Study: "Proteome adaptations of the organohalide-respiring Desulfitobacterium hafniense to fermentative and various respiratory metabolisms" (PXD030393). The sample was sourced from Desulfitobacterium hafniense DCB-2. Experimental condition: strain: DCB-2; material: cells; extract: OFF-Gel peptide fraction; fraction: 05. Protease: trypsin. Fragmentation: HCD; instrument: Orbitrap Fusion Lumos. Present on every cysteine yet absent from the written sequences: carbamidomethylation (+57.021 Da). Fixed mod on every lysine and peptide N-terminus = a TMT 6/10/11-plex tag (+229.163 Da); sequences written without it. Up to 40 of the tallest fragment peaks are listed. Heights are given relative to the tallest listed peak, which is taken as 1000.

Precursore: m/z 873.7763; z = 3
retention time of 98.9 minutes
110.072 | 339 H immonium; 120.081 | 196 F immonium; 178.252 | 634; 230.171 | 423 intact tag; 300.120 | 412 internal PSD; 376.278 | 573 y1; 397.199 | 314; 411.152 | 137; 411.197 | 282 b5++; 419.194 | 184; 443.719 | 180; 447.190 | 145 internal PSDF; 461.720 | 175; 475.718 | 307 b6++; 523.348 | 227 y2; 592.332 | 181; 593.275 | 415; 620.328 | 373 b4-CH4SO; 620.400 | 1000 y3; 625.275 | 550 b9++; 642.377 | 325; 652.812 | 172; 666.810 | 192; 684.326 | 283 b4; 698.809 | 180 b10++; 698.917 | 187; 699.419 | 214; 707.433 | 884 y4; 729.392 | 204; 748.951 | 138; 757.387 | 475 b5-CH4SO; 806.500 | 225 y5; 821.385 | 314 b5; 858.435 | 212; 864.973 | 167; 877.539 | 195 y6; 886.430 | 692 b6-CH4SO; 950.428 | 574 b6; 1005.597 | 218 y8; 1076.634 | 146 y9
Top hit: GM[Oxidation]SYHQ[Deamidated]PSDFFAGAAVSPFK
Est. probability: 0.99
Other candidates: none in contention
Calculated monoisotopic mass: 2618.2881 Da
Error: +7.2 ppm
Bond coverage: 13 of 19
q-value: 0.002
Source protein: Methylenetetrahydrofolate reductase (Dhaf_0077, B8FY41)
Observed mass: 2618.307 Da